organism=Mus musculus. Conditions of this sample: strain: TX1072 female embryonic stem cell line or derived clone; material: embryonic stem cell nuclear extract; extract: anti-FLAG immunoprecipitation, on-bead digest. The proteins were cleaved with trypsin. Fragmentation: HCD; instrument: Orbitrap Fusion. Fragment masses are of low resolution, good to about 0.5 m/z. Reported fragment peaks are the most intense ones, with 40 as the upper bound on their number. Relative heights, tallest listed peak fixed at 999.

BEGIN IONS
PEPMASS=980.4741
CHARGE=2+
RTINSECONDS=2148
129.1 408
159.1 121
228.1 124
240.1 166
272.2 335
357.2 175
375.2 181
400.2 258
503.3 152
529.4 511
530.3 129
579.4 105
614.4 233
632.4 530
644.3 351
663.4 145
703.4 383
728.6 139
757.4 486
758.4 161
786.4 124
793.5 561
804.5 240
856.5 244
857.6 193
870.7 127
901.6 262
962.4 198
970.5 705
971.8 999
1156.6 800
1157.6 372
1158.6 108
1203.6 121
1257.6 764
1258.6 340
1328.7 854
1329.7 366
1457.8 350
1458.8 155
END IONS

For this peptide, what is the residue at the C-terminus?
Arginine, written R.

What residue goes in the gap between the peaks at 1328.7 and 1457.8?
The spacing comes out at 129.1. That corresponds to glutamate (E), residue mass 129.0.

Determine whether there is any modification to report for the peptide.
Modifications to report: none.

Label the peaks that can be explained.
272.2,y2
400.2,y3
529.4,y4
644.3,y5
757.4,y6
856.5,y7
970.5,y8
1156.6,y9
1257.6,y10
1328.7,y11
1457.8,y12
793.5,y13^2+
901.6,y15^2+
375.2,b4
503.3,b5
632.4,b6
703.4,b7
804.5,b8
1203.6,b11
228.1,b3-H2O
357.2,b4-H2O
614.4,b6-H2O
786.4,b8-H2O
962.4,a9
971.8,prec-H2O^2+
530.3,y4 iso1
758.4,y6 iso1
1157.6,y9 iso1
1258.6,y10 iso1
1329.7,y11 iso1
1458.8,y12 iso1

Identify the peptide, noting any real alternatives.
ASSEKEATWNVLDEQPR
Est. probability: 99%

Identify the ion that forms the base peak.
What appears at m/z 971.8 is prec-H2O^2+, namely the whole peptide after loss of water.